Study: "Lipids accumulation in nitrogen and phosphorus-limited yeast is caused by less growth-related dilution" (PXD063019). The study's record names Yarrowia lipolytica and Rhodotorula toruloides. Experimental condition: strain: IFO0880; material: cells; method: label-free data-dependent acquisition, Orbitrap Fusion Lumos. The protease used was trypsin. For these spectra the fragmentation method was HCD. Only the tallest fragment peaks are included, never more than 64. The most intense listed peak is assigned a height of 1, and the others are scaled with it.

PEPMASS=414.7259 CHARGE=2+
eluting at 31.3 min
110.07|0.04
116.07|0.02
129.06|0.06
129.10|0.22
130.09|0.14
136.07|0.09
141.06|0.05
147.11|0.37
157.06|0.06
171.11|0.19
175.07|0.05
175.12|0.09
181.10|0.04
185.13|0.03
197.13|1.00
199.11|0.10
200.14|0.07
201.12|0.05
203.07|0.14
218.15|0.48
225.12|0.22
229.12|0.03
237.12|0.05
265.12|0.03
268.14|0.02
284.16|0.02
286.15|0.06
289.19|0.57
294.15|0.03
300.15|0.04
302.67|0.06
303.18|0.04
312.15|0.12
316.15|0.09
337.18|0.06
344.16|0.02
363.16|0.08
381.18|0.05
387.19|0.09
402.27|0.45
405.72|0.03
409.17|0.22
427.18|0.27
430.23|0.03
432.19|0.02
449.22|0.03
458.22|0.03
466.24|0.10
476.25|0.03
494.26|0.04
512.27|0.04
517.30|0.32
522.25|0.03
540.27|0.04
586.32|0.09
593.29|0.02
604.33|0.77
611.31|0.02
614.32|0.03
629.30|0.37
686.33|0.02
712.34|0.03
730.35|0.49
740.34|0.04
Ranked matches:
#1 [Glu->pyro-Glu]-ELSDLAAK 75%
Measured neutral mass: 827.437 Da
Peak identities:
- y1+, 147.11
- y2+, 218.15
- y3+, 289.19
- y4+, 402.27
- y5+, 517.30
- y6+, 604.33
- y6++, 302.67
- b2+, 225.12
- b3+, 312.15
- b4+, 427.18
- b5+, 540.27
- b6+, 611.31
- y1-H2O+, 129.10
- y1-NH3+, 130.09
- y2-H2O+, 200.14
- y2-NH3+, 201.12
- y6-H2O+, 586.32
- b3-H2O+, 294.15
- b4-H2O+, 409.17
- b5-H2O+, 522.25
- b6-H2O+, 593.29
- a2+, 197.13
- a3+, 284.16
- a5+, 512.27
- parent-H2O++, 405.72
- int. SD-CO, 175.07
- int. LA, 185.13
- int. SD, 203.07
- int. DL, 229.12
- int. DLA, 300.15
- int. LSD, 316.15
- int. SDLA, 387.19